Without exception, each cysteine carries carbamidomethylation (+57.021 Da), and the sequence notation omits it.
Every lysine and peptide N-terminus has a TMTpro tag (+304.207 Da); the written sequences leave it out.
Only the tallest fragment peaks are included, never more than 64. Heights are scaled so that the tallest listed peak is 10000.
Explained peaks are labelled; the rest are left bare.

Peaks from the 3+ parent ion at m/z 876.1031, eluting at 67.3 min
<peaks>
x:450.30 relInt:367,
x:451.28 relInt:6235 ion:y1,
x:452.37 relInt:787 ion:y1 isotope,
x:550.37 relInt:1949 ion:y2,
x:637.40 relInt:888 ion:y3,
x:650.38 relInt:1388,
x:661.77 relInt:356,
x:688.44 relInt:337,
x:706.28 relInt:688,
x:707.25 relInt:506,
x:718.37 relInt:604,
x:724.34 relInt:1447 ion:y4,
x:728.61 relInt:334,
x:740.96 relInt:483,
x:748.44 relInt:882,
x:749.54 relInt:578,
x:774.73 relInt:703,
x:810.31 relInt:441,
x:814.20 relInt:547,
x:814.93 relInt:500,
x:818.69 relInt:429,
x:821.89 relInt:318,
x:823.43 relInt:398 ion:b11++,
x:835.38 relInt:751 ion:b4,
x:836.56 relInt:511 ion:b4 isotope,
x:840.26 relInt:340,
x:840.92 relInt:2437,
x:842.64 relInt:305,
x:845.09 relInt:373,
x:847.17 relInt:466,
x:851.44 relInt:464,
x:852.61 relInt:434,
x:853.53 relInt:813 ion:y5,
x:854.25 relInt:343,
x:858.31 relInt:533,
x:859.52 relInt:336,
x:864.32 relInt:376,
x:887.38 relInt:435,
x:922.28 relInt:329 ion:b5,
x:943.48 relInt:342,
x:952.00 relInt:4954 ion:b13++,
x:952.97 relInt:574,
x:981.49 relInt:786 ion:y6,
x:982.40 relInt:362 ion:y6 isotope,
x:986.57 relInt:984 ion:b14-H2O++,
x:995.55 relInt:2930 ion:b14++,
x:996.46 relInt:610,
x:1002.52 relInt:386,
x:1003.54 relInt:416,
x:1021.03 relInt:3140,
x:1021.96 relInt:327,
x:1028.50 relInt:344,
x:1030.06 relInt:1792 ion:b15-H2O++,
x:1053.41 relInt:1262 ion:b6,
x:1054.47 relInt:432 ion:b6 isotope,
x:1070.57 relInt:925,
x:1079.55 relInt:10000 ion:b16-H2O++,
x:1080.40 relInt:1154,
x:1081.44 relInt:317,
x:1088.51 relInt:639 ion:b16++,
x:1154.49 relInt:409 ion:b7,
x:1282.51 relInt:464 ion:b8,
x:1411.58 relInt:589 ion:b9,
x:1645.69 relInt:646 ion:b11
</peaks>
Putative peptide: SEWQSMTQESFQESSVK
Confidence in the match: 99%
Formula: C101[13C]14H178N24[15N]4O39S
Monoisotopic mass: 2625.2878 Da
Mass error: -0.1 ppm
Backbone bonds with an ion: 12 of 16
Residues whose order the peaks leave open: S1-Q4, S10-F11

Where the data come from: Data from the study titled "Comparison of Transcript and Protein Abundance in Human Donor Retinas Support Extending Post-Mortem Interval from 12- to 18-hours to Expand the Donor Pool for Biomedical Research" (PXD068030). The sample comes from Homo sapiens. The study tested whether extending the post-mortem interval from 12 to 18 hours changes transcript and protein abundance in human donor retinas. Paired eyes from 7 donors were used: the right eye retina was preserved at 12 hours and the left eye at 18 hours. Proteins were measured by TMTpro 16-plex quantitative proteomics, with all samples in one multiplex split into high-pH fractions. Recorded for this sample: material: retina (macular punch inferior to fovea); mixed in multiplex: post-mortem interval 12 h and 18 h, 7 donors; fraction: high pH fraction 25% acetonitrile. Digest: trypsin. These are CID spectra acquired on Orbitrap Eclipse. Fragment m/z values are accurate only to about 0.5.